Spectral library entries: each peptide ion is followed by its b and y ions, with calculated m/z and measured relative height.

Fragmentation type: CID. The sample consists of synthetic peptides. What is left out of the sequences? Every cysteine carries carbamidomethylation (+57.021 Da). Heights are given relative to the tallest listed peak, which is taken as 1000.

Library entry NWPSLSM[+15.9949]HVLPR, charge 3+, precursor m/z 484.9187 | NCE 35
> (175.12,11) "y1+"
> (193.13,1) "y3++"
> (272.17,8) "y2+"
> (301.13,194) "b2+"
> (311.20,2) "y5++"
> (384.71,39) "y6++"
> (385.26,39) "y3+"
> (398.18,9) "b3+"
> (428.23,29) "y7++"
> (484.32,1) "y4+"
> (484.77,1) "y8++"
> (485.21,1) "b4+"
> (485.22,1) "b8++"
> (528.29,15) "y9++"
> (534.75,1) "b9++"
> (576.81,1000) "y10++"
> (591.29,2) "b10++"
> (621.38,205) "y5+"
> (639.82,7) "b11++"
> (669.85,27) "y11++"
> (685.33,3) "b6+"
> (768.42,3) "y6+"
> (832.37,1) "b7+"
> (855.45,1) "y7+"
> (969.42,1) "b8+"
> (1152.62,1) "y10+"
> (1181.58,1) "b10+"

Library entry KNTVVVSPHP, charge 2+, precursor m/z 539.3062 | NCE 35
> (243.15,57) "b2+"
> (253.13,78) "y2+"
> (318.18,29) "y6++"
> (321.20,10) "b6++"
> (344.19,16) "b3+"
> (350.18,77) "y3+"
> (413.25,40) "b8++"
> (418.24,73) "y8++"
> (437.21,436) "y4+"
> (443.26,90) "b4+"
> (475.26,178) "y9++"
> (481.77,1000) "b9++"
> (542.33,3) "b5+"
> (635.35,245) "y6+"
> (641.40,224) "b6+"
> (728.43,121) "b7+"
> (734.42,183) "y7+"
> (825.48,67) "b8+"
> (835.47,250) "y8+"
> (949.51,476) "y9+"
> (962.54,146) "b9+"

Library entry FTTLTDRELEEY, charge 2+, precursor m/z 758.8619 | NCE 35
> (249.12,20) "b2+"
> (311.12,72) "y2+"
> (350.17,12) "b3+"
> (418.22,6) "b7++"
> (419.70,1) "y6++"
> (440.17,55) "y3+"
> (463.26,19) "b4+"
> (477.21,1) "y7++"
> (482.74,13) "b8++"
> (539.28,28) "b9++"
> (553.25,36) "y4+"
> (564.30,21) "b5+"
> (584.28,1) "y9++"
> (603.80,186) "b10++"
> (634.80,32) "y10++"
> (668.33,1000) "b11++"
> (679.33,19) "b6+"
> (682.29,24) "y5+"
> (685.33,19) "y11++"
> (835.43,59) "b7+"
> (838.39,40) "y6+"
> (953.42,108) "y7+"
> (964.47,124) "b8+"
> (1054.47,190) "y8+"
> (1077.56,459) "b9+"
> (1167.55,39) "y9+"
> (1206.60,536) "b10+"
> (1268.60,85) "y10+"
> (1335.64,97) "b11+"
> (1369.65,4) "y11+"

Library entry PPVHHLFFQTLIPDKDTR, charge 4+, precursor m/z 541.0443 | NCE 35
> (175.12,42) "y1+"
> (190.10,3) "b5+++"
> (195.11,10) "b2+"
> (196.10,3) "y3++"
> (212.11,11) "y5+++"
> (216.12,8) "b4++"
> (244.46,36) "y6+++"
> (260.15,30) "y4++"
> (276.17,673) "y2+"
> (282.16,11) "y7+++"
> (284.65,236) "b5++"
> (294.18,30) "b3+"
> (317.66,27) "y5++"
> (341.20,216) "b6++"
> (366.19,303) "y6++"
> (368.53,20) "b9+++"
> (391.19,51) "y3+"
> (396.22,94) "y10+++"
> (402.21,62) "b10+++"
> (414.73,148) "b7++"
> (422.73,44) "y7++"
> (431.24,99) "b4+"
> (445.24,38) "y11+++"
> (477.60,181) "b12+++"
> (479.27,48) "y8++"
> (488.26,151) "b8++"
> (494.26,45) "y12+++"
> (509.95,49) "b13+++"
> (519.29,138) "y4+"
> (531.96,468) "y13+++"
> (548.30,7) "b14+++"
> (552.29,173) "b9++"
> (568.30,168) "b5+"
> (577.65,75) "y14+++"
> (590.99,180) "b15+++"
> (593.82,536) "y10++"
> (602.82,382) "b10++"
> (623.33,242) "y15+++"
> (629.34,1000) "b16+++"
> (634.32,83) "y5+"
> (656.35,88) "y16+++"
> (659.36,553) "b11++"
> (667.36,225) "y11++"
> (681.38,82) "b6+"
> (688.71,158) "y17+++"
> (715.90,203) "b12++"
> (731.37,594) "y6+"
> (740.89,368) "y12++"
> (764.43,31) "b13++"
> (797.44,92) "y13++"
> (821.94,35) "b14++"
> (828.45,37) "b7+"
> (844.45,445) "y7+"
> (865.96,25) "y14++"
> (885.99,10) "b15++"
> (934.49,17) "y15++"
> (943.50,1) "b16++"
> (975.52,11) "b8+"
> (1032.55,2) "y17++"
> (1058.58,42) "y9+"
> (1103.58,2) "b9+"
> (1186.64,3) "y10+"
> (1204.63,1) "b10+"
> (1317.71,4) "b11+"
> (1527.85,2) "b13+"

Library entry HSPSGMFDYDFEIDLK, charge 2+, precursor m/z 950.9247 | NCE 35
> (322.15,9) "b3+"
> (375.22,63) "y3+"
> (409.18,17) "b4+"
> (430.17,16) "b8++"
> (466.20,12) "b5+"
> (488.31,86) "y4+"
> (569.22,16) "b10++"
> (579.27,81) "y9++"
> (597.24,57) "b6+"
> (617.35,56) "y5+"
> (642.75,16) "b11++"
> (707.27,64) "b12++"
> (718.33,12) "y11++"
> (744.31,57) "b7+"
> (746.84,35) "y12++"
> (763.82,42) "b13++"
> (764.42,373) "y6+"
> (790.35,35) "y13++"
> (821.33,54) "b14++"
> (838.88,664) "y14++"
> (859.34,266) "b8+"
> (877.87,135) "b15++"
> (879.45,204) "y7+"
> (882.40,666) "y15++"
> (1022.40,95) "b9+"
> (1042.51,369) "y8+"
> (1137.43,254) "b10+"
> (1157.54,118) "y9+"
> (1284.50,76) "b11+"
> (1304.60,201) "y10+"
> (1413.54,126) "b12+"
> (1435.65,40) "y11+"
> (1492.67,51) "y12+"
> (1526.63,85) "b13+"
> (1579.70,60) "y13+"
> (1641.65,338) "b14+"
> (1676.75,1000) "y14+"
> (1754.74,93) "b15+"
> (1763.78,59) "y15+"